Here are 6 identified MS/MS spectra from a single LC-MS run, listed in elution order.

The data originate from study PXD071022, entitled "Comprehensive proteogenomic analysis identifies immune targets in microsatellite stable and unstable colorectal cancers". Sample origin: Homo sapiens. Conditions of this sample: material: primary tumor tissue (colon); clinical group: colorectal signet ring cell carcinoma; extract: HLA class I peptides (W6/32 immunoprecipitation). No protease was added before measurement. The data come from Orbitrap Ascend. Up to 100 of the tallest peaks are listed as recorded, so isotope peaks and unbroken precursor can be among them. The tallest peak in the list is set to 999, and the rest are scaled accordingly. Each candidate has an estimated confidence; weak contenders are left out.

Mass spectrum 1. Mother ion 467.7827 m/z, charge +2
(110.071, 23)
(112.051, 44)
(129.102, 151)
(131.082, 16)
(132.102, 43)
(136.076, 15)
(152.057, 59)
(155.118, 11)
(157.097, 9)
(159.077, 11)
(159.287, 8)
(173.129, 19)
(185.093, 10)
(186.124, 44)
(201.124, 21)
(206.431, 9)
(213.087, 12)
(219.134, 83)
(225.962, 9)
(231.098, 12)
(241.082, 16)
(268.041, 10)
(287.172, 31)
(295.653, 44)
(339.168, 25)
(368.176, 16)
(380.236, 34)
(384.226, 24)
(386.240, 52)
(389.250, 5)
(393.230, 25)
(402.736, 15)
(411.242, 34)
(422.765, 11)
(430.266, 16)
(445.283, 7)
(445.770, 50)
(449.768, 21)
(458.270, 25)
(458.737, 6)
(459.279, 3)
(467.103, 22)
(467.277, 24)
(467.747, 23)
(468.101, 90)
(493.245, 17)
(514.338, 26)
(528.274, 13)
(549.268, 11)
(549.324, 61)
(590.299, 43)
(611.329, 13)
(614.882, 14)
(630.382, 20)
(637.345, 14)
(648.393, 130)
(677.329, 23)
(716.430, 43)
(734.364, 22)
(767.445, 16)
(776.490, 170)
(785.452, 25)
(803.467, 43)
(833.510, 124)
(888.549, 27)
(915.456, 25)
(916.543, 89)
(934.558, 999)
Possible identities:
#1 TGKVKTTSL: 99%
Mods: none
Elemental formula: C40H75N11O14
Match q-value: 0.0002
Ions assigned:
m/z 131.082: a2
m/z 132.102: y1
m/z 159.077: b2
m/z 201.124: y2-H2O
m/z 219.134: y2
m/z 287.172: b3
m/z 380.236: y7-NH3++
m/z 386.240: b4
m/z 393.230: b8-H2O++
m/z 430.266: int(VKTT)
m/z 514.338: b5
m/z 549.324: y5
m/z 630.382: y6-H2O
m/z 648.393: y6
m/z 716.430: b7
m/z 776.490: y7
m/z 785.452: b8-H2O
m/z 803.467: b8
m/z 833.510: y8
m/z 934.558: prec

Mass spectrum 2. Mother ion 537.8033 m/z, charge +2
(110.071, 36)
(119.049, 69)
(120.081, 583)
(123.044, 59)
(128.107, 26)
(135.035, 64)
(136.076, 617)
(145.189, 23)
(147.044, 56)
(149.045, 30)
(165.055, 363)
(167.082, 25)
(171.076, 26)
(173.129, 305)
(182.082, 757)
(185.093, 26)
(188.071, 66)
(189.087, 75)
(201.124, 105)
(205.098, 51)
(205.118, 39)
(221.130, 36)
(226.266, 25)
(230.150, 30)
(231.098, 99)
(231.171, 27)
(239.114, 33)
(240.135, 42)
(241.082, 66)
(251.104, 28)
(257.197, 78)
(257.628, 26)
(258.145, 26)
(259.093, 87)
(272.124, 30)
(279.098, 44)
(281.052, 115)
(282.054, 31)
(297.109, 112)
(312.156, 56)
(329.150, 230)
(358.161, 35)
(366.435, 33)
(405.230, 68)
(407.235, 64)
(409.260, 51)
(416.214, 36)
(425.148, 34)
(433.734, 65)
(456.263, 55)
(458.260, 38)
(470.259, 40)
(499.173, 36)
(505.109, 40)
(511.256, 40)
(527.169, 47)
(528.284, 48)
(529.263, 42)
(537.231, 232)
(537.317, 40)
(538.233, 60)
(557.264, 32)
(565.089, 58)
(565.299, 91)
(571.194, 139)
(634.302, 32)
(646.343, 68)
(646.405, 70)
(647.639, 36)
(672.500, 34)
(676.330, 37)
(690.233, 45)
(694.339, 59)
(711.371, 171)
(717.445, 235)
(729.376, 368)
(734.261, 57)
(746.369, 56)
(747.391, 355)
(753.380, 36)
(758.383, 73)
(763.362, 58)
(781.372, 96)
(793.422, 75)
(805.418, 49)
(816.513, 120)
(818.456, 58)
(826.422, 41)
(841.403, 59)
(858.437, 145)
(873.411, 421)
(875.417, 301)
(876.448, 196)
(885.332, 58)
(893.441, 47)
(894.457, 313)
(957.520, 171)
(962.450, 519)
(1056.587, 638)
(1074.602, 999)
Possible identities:
#1 EEVAMRKLV: 90%
Mods: none
Elemental formula: C46H83N13O14S
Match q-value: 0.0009
Ions assigned:
m/z 231.098: a2
m/z 231.171: y2
m/z 241.082: b2-H2O
m/z 259.093: b2
m/z 358.161: b3
m/z 470.259: b8-H2O++
m/z 646.405: y5
m/z 717.445: y6
m/z 816.513: y7
m/z 826.422: b7-H2O
m/z 957.520: b8
m/z 1074.602: prec
Likely co-fragmented peptide: LSEKSTTFY (2+, m/z 538.27): y1 182.082, b2 201.124, y2 329.150, b4 458.260, b6 646.343, y6 746.369, b7 747.391, y7 875.417, b8 894.457, y8 962.450

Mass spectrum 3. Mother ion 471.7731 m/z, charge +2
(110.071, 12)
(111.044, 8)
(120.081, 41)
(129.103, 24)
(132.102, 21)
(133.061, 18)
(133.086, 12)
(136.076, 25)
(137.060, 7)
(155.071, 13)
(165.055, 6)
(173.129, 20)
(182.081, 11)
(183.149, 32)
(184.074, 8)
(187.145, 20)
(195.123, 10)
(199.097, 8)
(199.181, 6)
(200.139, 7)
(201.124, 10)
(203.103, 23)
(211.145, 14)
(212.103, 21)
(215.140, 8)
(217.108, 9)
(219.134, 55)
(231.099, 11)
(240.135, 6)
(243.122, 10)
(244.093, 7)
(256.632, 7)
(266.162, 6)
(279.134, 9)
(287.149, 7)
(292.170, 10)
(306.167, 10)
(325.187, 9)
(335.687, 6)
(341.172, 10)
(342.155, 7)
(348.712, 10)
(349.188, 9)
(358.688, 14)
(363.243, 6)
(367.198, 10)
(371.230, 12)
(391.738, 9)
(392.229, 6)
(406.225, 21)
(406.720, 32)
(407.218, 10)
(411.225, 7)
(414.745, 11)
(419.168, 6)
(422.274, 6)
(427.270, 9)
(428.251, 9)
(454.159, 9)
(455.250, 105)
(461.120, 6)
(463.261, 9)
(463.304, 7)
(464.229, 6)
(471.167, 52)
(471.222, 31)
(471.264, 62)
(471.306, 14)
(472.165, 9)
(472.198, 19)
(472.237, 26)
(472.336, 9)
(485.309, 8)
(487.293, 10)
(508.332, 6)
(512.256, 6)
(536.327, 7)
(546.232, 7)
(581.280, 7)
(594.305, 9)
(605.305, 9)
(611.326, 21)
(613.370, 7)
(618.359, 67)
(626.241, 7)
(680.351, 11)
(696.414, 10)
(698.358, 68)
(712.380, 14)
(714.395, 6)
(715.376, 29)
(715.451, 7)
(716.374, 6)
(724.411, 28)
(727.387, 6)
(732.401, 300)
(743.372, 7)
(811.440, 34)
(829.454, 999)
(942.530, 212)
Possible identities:
#1 LPNGRSVSL: 99%
Mods: none
Elemental formula: C40H71N13O13
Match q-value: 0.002
Ions assigned:
m/z 132.102: y1
m/z 183.149: a2
m/z 201.124: y2-H2O
m/z 211.145: b2
m/z 212.103: int(PN)
m/z 219.134: y2
m/z 325.187: b3
m/z 406.225: b8++
m/z 406.720: y8-NH3++
m/z 407.218: y8-NH3++ iso1
m/z 463.261: prec-NH3++
m/z 512.256: int(PNGRS)
m/z 611.326: int(PNGRSV)
m/z 618.359: y6
m/z 696.414: a7
m/z 714.395: y7-H2O
m/z 715.376: y7-NH3
m/z 716.374: y7-NH3 iso1
m/z 724.411: b7
m/z 732.401: y7
m/z 811.440: b8
m/z 829.454: y8

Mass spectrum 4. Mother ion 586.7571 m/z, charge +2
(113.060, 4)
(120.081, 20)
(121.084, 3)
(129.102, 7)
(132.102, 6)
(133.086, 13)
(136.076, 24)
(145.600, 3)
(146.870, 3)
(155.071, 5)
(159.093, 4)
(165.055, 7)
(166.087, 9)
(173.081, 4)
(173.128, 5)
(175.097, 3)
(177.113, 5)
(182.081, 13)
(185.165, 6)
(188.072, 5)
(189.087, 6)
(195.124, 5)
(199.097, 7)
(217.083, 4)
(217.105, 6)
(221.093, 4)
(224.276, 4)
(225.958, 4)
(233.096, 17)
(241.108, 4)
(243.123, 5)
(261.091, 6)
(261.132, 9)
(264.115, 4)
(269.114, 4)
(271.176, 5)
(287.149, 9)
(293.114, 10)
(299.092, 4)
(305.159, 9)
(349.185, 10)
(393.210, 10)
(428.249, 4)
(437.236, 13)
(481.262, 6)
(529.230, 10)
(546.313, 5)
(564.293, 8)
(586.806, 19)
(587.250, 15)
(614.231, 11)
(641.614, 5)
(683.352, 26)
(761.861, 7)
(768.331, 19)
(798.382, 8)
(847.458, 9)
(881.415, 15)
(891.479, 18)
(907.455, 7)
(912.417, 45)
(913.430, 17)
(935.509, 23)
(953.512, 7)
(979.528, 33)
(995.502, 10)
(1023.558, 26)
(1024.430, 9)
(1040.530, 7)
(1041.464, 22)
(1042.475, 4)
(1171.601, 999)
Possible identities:
#1 MENDVRDFF: 90%
Mods: none
Elemental formula: C51H73N13O17S
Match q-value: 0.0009
Ions assigned:
m/z 120.081: imm F
m/z 121.084: imm F iso1
m/z 166.087: y1
m/z 233.096: a2
m/z 261.091: b2
m/z 683.352: y5
m/z 798.382: y6
m/z 912.417: y7
m/z 1024.430: y8-NH3
m/z 1041.464: y8
m/z 1042.475: y8 iso1

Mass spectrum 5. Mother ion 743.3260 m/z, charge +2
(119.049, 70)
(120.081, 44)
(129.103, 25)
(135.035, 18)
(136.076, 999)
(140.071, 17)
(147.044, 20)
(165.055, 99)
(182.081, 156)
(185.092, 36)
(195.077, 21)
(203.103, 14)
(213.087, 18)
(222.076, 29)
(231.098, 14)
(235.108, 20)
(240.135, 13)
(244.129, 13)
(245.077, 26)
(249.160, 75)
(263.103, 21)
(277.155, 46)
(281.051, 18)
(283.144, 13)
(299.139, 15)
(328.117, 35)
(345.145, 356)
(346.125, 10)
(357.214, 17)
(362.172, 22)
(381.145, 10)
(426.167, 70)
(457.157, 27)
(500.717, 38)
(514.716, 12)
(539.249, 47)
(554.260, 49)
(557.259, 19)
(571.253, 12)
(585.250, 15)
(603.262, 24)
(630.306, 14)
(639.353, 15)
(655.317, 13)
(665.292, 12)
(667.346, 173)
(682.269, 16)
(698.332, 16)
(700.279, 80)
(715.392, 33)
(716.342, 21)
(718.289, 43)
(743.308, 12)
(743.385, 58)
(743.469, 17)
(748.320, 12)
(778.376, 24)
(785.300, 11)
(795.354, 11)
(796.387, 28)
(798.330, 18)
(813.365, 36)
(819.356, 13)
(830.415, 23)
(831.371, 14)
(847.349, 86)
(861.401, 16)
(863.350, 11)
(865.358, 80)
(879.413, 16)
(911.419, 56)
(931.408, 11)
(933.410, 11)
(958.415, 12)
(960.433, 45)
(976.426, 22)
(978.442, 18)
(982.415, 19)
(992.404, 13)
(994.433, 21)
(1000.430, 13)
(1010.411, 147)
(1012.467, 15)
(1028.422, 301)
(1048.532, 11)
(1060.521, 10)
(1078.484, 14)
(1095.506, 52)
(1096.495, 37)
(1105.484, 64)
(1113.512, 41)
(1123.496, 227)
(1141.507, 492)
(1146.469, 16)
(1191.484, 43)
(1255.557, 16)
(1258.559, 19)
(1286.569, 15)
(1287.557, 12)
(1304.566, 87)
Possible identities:
#1 ETDEKDFYLYY: 99%
Mods: none
Elemental formula: C70H92N12O24
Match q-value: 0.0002
Ions assigned:
m/z 120.081: imm F
m/z 136.076: imm Y
m/z 182.081: y1
m/z 203.103: a2
m/z 213.087: b2-H2O
m/z 231.098: b2
m/z 235.108: int(DF-CO)
m/z 244.129: int(KD)
m/z 245.077: int(DE)
m/z 249.160: int(YL-CO)
m/z 263.103: int(DF)
m/z 277.155: int(YL)
m/z 328.117: b3-H2O
m/z 345.145: y2
m/z 346.125: b3
m/z 426.167: int(DFY)
m/z 457.157: b4-H2O
m/z 514.716: b8++
m/z 539.249: int(DFYL)
m/z 554.260: int(KDFY)
m/z 571.253: b9++
m/z 585.250: b5-H2O
m/z 603.262: b5
m/z 700.279: b6-H2O
m/z 718.289: b6
m/z 847.349: b7-H2O
m/z 865.358: b7
m/z 1000.430: a8
m/z 1010.411: b8-H2O
m/z 1028.422: b8
m/z 1113.512: a9
m/z 1123.496: b9-H2O
m/z 1141.507: b9
m/z 1255.557: y9
m/z 1286.569: b10-H2O
m/z 1304.566: b10

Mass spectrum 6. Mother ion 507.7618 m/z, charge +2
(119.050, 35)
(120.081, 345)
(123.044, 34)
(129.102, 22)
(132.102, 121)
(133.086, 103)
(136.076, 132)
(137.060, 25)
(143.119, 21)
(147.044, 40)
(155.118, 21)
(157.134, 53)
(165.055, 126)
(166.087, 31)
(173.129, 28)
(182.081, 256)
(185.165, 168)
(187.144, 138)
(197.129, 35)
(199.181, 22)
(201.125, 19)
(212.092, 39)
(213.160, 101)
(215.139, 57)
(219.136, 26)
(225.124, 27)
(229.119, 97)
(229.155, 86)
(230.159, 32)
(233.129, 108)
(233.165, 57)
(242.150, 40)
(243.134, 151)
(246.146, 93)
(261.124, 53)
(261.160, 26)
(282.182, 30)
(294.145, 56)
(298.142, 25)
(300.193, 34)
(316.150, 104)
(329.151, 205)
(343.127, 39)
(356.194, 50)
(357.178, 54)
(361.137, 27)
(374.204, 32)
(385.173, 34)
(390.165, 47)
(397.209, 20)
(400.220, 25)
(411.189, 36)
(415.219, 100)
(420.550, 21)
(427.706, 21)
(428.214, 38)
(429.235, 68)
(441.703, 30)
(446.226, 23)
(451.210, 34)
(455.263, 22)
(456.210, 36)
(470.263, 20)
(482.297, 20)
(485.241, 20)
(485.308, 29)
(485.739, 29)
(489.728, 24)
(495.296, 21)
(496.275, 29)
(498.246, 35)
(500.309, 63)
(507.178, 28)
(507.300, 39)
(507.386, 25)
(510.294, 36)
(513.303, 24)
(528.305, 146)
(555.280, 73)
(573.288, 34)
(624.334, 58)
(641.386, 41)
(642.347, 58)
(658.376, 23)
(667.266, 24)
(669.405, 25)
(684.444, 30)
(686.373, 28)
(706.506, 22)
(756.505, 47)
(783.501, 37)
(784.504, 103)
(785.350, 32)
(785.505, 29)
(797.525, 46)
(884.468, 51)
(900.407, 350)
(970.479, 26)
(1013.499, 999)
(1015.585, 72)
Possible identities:
#1 LVSDSALYF: 99%
Mods: none
Elemental formula: C48H71N9O15
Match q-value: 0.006
Ions assigned:
m/z 120.081: imm F
m/z 136.076: imm Y
m/z 166.087: y1
m/z 185.165: a2
m/z 213.160: b2
m/z 282.182: b3-H2O
m/z 300.193: b3
m/z 329.151: y2
m/z 397.209: b4-H2O
m/z 415.219: b4
m/z 555.280: b6-H2O
m/z 573.288: b6
m/z 658.376: a7
m/z 686.373: b7